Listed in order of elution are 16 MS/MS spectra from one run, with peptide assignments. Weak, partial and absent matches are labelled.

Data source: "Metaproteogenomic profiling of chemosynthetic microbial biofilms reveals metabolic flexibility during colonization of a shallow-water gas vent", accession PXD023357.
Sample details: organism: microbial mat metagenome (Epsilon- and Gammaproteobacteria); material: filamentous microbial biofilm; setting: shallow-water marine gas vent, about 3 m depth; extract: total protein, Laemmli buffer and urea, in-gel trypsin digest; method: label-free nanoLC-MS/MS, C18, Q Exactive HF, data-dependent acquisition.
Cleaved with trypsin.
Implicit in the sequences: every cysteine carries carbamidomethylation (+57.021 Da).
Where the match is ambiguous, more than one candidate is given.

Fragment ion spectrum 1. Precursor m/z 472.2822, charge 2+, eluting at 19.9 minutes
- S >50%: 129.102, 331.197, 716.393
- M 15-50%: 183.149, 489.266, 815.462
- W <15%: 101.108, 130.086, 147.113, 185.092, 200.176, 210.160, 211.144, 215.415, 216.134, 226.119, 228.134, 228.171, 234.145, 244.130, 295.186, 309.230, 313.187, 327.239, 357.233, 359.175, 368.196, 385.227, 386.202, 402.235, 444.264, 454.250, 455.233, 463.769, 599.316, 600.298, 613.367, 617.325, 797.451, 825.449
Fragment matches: y1 = 147.11, y2 = 234.15, y3 = 331.20, y4 = 402.24, y5 = 489.27, y6 = 617.33, y7 = 716.39, y8 = 815.46, b2 = 228.17, b3 = 327.24, b6 = 613.37, b8 = 797.45, y1-H2O = 129.10, y1-NH3 = 130.09, y2-H2O = 216.13, y3-H2O = 313.19, y6-H2O = 599.32, y6-NH3 = 600.30, b2-H2O = 210.16, b2-NH3 = 211.14, b3-H2O = 309.23, a1 = 101.11, a2 = 200.18, precursor-NH3++ = 463.77, int PS = 185.09, int VQ = 228.13, int VQSA = 386.20
Match: KVVQSAPSK
Est. probability: 0.99
Precursor error: +0.0 ppm
Share of listed intensity explained: 84%
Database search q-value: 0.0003
Order taken from the database: none

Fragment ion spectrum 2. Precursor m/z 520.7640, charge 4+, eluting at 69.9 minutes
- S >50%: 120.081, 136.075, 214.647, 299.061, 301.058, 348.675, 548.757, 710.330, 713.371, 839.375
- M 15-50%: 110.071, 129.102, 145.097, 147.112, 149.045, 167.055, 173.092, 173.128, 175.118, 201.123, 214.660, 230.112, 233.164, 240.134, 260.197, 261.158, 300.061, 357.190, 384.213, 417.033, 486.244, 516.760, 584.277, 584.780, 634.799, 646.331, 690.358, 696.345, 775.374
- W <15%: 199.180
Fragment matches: y1 = 175.12, y5 = 710.33, y6 = 839.38, y9++ = 548.76, y10++ = 584.28, y11++ = 634.80, b4 = 486.24, b6 = 713.37, b6++ = 357.19, y5-CH4SO = 646.33, y6-CH4SO = 775.37, y9-CH4SO++ = 516.76, b6-NH3 = 696.35, b6-NH3++ = 348.68, int TAG = 230.11, Imm-H = 110.07, Imm-Y = 136.08, y10++ 13C = 584.78
Match: KGHYLNVTAGTVEEMM[Oxidation]KR
Est. probability: 0.45
Not ruled out: KGHYLNVTAGTVEEM[Oxidation]MKR - 0.40

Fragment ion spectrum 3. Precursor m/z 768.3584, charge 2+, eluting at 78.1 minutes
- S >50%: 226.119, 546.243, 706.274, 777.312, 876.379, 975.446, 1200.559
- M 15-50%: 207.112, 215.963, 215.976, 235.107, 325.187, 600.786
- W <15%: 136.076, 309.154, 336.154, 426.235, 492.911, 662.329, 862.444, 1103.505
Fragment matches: y5 = 546.24, y6 = 706.27, y7 = 777.31, y8 = 876.38, y9 = 975.45, y10 = 1103.51, y11 = 1200.56, y11++ = 600.79, b2 = 235.11, b3 = 336.15, a2 = 207.11, int PQ = 226.12, int PQV = 325.19, int TPQV = 426.24
Match: SFTPQVVACPGCGR
Est. probability: 0.99
Precursor error: +0.1 ppm
Share of listed intensity explained: 88%
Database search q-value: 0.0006
Order taken from the database: S1-F2, P10-R14

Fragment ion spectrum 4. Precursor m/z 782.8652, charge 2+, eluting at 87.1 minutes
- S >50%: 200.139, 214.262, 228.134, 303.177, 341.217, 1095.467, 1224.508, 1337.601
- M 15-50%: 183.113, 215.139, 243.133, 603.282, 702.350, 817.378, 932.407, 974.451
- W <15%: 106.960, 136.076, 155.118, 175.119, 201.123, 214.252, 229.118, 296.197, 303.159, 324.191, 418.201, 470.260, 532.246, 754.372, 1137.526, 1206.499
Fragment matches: y1 = 175.12, y2 = 303.18, y3 = 418.20, y4 = 532.25, y5 = 603.28, y6 = 702.35, y7 = 817.38, y8 = 932.41, y9 = 1095.47, y10 = 1224.51, y11 = 1337.60, b2 = 228.13, b3 = 341.22, b4 = 470.26, y10-H2O = 1206.50, b3-NH3 = 324.19, a2 = 200.14, int LE-CO = 215.14, int LE = 243.13, Imm-Y = 136.08
Match: NLLEYDDVANDQR
Est. probability: 0.99
Precursor error: -0.4 ppm
Share of listed intensity explained: 81%
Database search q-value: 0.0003
Order taken from the database: N1-L2

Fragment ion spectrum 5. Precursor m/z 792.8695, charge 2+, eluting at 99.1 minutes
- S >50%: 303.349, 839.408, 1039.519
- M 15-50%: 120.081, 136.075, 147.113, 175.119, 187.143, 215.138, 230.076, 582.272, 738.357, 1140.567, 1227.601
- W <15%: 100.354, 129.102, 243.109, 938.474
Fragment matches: y1 = 175.12, y4 = 582.27, y6 = 738.36, y7 = 839.41, y8 = 938.47, y9 = 1039.52, y10 = 1140.57, y11 = 1227.60, b2 = 230.08, int NQ = 243.11, Imm-F = 120.08
Match: DNQSTTVTGVEMFR
Est. probability: 0.99
Precursor error: -0.3 ppm
Share of listed intensity explained: 72%
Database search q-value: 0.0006
Order taken from the database: D1-N2, G9-V10, E11-F13

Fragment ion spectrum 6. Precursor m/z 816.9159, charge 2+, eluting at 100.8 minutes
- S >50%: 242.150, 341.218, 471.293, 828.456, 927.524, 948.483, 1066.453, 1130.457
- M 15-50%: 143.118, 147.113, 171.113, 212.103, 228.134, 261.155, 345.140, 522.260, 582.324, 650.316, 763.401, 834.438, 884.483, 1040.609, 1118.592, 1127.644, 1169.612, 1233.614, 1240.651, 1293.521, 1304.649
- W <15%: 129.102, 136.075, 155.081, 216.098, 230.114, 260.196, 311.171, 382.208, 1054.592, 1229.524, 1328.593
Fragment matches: y1 = 147.11, y2 = 260.20, y4 = 522.26, y5 = 650.32, y6 = 763.40, y7 = 834.44, y8 = 948.48, y10 = 1118.59, y11 = 1233.61, y12 = 1304.65, b2 = 171.11, b3 = 228.13, y1-H2O = 129.10, y8-CH4SO = 884.48, y10-CH4SO = 1054.59, y11-CH4SO = 1169.61, y12-CH4SO = 1240.65, b4-H2O = 311.17, b5-H2O = 382.21, a2 = 143.12, int AGT-H2O = 212.10, int AGT = 230.11, int GTAD = 345.14
Match: VAGTADGINALQM[Oxidation]DIK
Est. probability: 0.99
Precursor error: -1.0 ppm
Share of listed intensity explained: 46%
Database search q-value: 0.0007
Order taken from the database: V1-A2, G7-I8, M13-D14
Apparently also in the isolation window: STGPYSLVTQQPLGGK [z=2] - y3 = 261.16, y5 = 471.29, y8 = 828.46, y9 = 927.52, y10 = 1040.61, y11 = 1127.64

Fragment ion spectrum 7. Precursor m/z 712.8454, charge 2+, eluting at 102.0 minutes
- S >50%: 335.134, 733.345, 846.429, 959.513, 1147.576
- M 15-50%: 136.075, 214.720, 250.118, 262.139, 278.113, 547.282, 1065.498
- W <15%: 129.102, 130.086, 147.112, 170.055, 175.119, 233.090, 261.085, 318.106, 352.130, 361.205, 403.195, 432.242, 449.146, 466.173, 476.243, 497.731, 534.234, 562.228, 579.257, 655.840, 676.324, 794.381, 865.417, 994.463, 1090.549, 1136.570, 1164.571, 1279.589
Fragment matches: y1 = 175.12, y4 = 476.24, y5 = 547.28, y6 = 676.32, y7 = 733.35, y8 = 846.43, y9 = 959.51, y10 = 1090.55, y11 = 1147.58, b2 = 278.11, b3 = 335.13, b4 = 466.17, b5 = 579.26, b2-NH3 = 261.09, b3-NH3 = 318.11, b4-NH3 = 449.15, b5-NH3 = 562.23, a2 = 250.12, int YGM = 352.13, Imm-Y = 136.08
Match: NYGMLIGEATAER
Est. probability: 0.99
Precursor error: -0.2 ppm
Share of listed intensity explained: 72%
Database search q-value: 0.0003
Order taken from the database: N1-Y2, T10-E12

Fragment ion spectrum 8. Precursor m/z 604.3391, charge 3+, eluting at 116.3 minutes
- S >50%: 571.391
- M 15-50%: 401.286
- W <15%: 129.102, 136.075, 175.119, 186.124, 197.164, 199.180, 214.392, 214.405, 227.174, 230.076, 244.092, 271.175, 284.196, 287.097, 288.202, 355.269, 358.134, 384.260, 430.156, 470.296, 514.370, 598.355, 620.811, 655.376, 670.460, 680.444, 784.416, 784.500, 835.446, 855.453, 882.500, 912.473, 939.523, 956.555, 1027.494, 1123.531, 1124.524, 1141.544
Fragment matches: y1 = 175.12, y2 = 288.20, y3 = 401.29, y4 = 514.37, y5 = 571.39, y6 = 670.46, y7 = 784.50, y9 = 956.56, b3 = 355.27, b4 = 470.30, b5 = 598.36, b6 = 655.38, b7 = 784.42, b8 = 855.45, b9 = 912.47, b10 = 1027.49, b11 = 1141.54, b12++ = 620.81, y2-NH3 = 271.18, y3-NH3 = 384.26, y8-NH3 = 882.50, y9-NH3 = 939.52, b11-H2O = 1123.53, b11-NH3 = 1124.52, int LL-CO = 199.18, int LL = 227.17, int DN = 230.08, int DQ = 244.09, int GIL = 284.20, int GDN = 287.10, int AGDN = 358.13, int DQGE = 430.16
Match: KLLDQGEAGDNVGILLR
Est. probability: 0.75
Not ruled out: KLLDQGEAGDNVGLLLR - 0.25

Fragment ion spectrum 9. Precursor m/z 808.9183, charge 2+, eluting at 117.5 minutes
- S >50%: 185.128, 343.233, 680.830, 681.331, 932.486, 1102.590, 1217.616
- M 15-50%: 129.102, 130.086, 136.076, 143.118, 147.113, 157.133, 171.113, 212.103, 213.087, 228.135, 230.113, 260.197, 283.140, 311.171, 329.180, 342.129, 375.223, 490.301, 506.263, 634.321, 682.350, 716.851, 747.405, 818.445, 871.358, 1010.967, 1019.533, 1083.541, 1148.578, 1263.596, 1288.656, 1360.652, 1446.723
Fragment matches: y1 = 147.11, y2 = 260.20, y3 = 375.22, y4 = 506.26, y5 = 634.32, y6 = 747.41, y7 = 818.45, y8 = 932.49, y10 = 1102.59, y11 = 1217.62, y12 = 1288.66, y14 = 1446.72, b2 = 171.11, b3 = 228.14, b4 = 329.18, y1-H2O = 129.10, y1-NH3 = 130.09, b4-H2O = 311.17, a2 = 143.12, int AL-CO = 157.13, int AL = 185.13, int AGT-H2O = 212.10, int AGT = 230.11
Match: VAGTADGINALQMDIK
Est. probability: 0.99
Precursor error: -1.2 ppm
Share of listed intensity explained: 62%
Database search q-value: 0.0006
Order taken from the database: V1-A2, G7-I8

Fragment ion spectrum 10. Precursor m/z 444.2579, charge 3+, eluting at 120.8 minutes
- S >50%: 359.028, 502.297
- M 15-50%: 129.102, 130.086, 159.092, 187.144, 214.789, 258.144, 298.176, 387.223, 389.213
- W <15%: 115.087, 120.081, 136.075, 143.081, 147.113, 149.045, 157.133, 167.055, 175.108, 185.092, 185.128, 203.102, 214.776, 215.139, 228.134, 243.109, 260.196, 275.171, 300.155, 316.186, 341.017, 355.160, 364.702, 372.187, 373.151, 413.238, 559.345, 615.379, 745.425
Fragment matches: y1 = 147.11, y2 = 275.17, y3 = 389.21, y4 = 502.30, y5 = 615.38, b2 = 203.10, b3 = 316.19, b4 = 387.22, y1-H2O = 129.10, y1-NH3 = 130.09, y2-NH3 = 258.14, y3-NH3 = 372.19, b2-H2O = 185.09, b3-H2O = 298.18, a2 = 175.11, int LA-CO = 157.13, int LA = 185.13, int TL-CO = 187.14, int TL = 215.14, int IN = 228.13, int NQ = 243.11, int AID = 300.16, int LAID = 413.24
Match: TTLAIDTIINQK
Est. probability: 0.75
Not ruled out: TTIAIDTILNQK - 0.25

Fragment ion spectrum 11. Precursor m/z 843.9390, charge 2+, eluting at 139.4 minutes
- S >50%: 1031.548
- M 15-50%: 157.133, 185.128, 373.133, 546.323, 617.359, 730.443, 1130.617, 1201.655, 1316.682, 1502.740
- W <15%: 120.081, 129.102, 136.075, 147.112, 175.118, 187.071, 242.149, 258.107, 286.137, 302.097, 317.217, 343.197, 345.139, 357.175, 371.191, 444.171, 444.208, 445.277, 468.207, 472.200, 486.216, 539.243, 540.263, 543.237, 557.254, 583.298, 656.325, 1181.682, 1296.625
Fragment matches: y1 = 147.11, y3 = 317.22, y4 = 445.28, y5 = 546.32, y6 = 617.36, y7 = 730.44, y9 = 1031.55, y10 = 1130.62, y11 = 1201.66, y12 = 1316.68, y14 = 1502.74, b2 = 185.13, b3 = 242.15, b4 = 371.19, b5 = 486.22, b6 = 557.25, b7 = 656.33, y1-H2O = 129.10, b5-H2O = 468.21, b6-H2O = 539.24, a2 = 157.13, a4 = 343.20, int GE = 187.07, int DAV = 286.14, int GED = 302.10, int GEDA = 373.13
Match: AIGEDAVWDLATQGLK
Est. probability: 0.99
Precursor error: +0.6 ppm
Share of listed intensity explained: 82%
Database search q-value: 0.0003
Order taken from the database: A1-I2, W8-D9, G14-L15

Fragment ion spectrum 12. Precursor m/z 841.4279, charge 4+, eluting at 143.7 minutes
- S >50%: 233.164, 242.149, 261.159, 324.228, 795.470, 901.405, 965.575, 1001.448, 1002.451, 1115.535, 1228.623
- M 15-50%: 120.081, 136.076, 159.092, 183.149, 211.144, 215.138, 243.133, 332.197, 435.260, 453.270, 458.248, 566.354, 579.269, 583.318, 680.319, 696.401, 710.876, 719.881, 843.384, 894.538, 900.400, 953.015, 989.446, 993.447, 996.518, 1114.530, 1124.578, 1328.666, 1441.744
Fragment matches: y5 = 583.32, y6 = 696.40, y7 = 795.47, y8 = 894.54, y9 = 965.58, b2 = 261.16, b3 = 332.20, b20++ = 993.45, a2 = 233.16, int GLA = 242.15, Imm-F = 120.08
Match: FLAADM[Oxidation]VQTANSGHPGAPM[Oxidation]GLADIAVVLGEHLK
Est. probability: 0.90
Precursor error: +0.8 ppm
Share of listed intensity explained: 32%
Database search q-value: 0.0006
Order taken from the database: F1-L2, A4-G20, L21-I24, G29-K33

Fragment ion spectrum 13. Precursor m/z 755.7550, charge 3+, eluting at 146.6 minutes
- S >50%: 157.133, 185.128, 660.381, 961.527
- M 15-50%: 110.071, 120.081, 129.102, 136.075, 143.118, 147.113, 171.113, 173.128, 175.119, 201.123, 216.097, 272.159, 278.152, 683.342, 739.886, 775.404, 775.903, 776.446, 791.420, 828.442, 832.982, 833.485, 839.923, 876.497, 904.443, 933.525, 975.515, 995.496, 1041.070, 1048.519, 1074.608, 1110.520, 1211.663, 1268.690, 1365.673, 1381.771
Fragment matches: y1 = 175.12, y5 = 660.38, y6 = 791.42, y8 = 961.53, y9 = 1074.61, y10 = 1211.66, y11 = 1268.69, y12 = 1381.77, y14++ = 776.45, y15++ = 832.98, y16++ = 876.50, y17++ = 933.53, y19++ = 1041.07, b2 = 185.13, b3 = 272.16, a2 = 157.13, int AV-CO = 143.12, int AV = 171.11, int LS-CO = 173.13, int LS = 201.12, int SQ = 216.10, Imm-H = 110.07, Imm-F = 120.08, y15++ 13C = 833.49
Match: ALSQNSIAVLGHIGLMPQFLR
Est. probability: 0.50
Not ruled out: ALSQNSIAVLGHIGLMPQFIR - 0.50

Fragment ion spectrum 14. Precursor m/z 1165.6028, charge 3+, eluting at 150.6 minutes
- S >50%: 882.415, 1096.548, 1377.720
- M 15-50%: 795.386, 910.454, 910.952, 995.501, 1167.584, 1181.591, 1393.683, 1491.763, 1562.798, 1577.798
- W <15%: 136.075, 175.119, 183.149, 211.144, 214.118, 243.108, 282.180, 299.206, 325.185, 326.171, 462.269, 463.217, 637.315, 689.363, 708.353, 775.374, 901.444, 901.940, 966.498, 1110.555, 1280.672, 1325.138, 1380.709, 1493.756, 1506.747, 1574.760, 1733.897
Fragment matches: y1 = 175.12, y5 = 637.32, y6 = 708.35, y7 = 795.39, y8 = 882.42, y9 = 995.50, y10 = 1096.55, y11 = 1167.58, y12 = 1280.67, y13 = 1377.72, y13++ = 689.36, y14 = 1491.76, y15 = 1562.80, b3 = 214.12, b9 = 966.50, b11 = 1110.56, b12 = 1181.59, b14 = 1393.68, b15 = 1506.75, b16 = 1577.80, b19++ = 910.45, b19-H2O++ = 901.44, b19-NH3++ = 901.94, int PI-CO = 183.15, int PI = 211.14, int GQG = 243.11, int PLA = 282.18, int NPL = 325.19, int PDI = 326.17, int GLYE = 463.22, Imm-Y = 136.08, b19++ 13C = 910.95
Match: GVGLYEPIHGSAPDIAGQGIANPLATISSASMMLR
Est. probability: 0.99
Precursor error: +4.8 ppm
Share of listed intensity explained: 92%
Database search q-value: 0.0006
Order taken from the database: G1-G3, L4-H9, G10-S11, P13-D14, G17-G19, S31-L34

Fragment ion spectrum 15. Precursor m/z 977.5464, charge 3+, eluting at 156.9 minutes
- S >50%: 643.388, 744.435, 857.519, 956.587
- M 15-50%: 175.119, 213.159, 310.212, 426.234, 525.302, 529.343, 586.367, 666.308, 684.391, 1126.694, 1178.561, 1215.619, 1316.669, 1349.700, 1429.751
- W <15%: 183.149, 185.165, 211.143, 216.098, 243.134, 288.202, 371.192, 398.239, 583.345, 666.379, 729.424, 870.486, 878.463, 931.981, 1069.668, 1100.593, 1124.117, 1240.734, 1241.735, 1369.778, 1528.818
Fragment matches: y1 = 175.12, y2 = 288.20, y5 = 529.34, y6 = 586.37, y7 = 643.39, y8 = 744.44, y9 = 857.52, y10 = 956.59, y11 = 1069.67, y12 = 1126.69, y13 = 1240.73, y14 = 1369.78, y23++ = 1124.12, b2 = 213.16, b5 = 583.35, b6 = 684.39, b13 = 1349.70, b6-H2O = 666.38, a2 = 185.17, int TGG = 216.10, int LE = 243.13, int LEQ = 371.19, y13 13C = 1241.74
Match: LVLEQTPPDLAGDIVENGIVLTGGGALIR
Est. probability: 0.99
Precursor error: +1.7 ppm
Share of listed intensity explained: 65%
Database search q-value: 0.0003
Order taken from the database: L1-V2, L3-Q5, P7-D13, I14-V15, G25-L27

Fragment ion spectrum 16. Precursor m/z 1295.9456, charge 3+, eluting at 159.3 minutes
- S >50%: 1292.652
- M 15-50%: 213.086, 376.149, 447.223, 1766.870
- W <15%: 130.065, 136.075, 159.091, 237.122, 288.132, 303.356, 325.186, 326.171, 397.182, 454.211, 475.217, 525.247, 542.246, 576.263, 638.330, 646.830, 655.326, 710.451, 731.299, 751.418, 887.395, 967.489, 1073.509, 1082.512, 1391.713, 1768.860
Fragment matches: y3 = 454.21, y4 = 525.25, y5 = 638.33, y6 = 751.42, y8 = 967.49, y9 = 1082.51, y11 = 1292.65, y11++ = 646.83, int PD = 213.09, int WT = 288.13, int PLD = 326.17, int PDY = 376.15, int PLDTD = 542.25, int PLDTDL = 655.33, Imm-Y = 136.08, Imm-W = 159.09
Match: [Acetyl]-ASKTFDAGVQDYQLTYWTPDYTPLDTDLLACFK
Est. probability: 0.70
Not ruled out: ASK[Acetyl]TFDAGVQDYQLTYWTPDYTPLDTDLLACFK - 0.20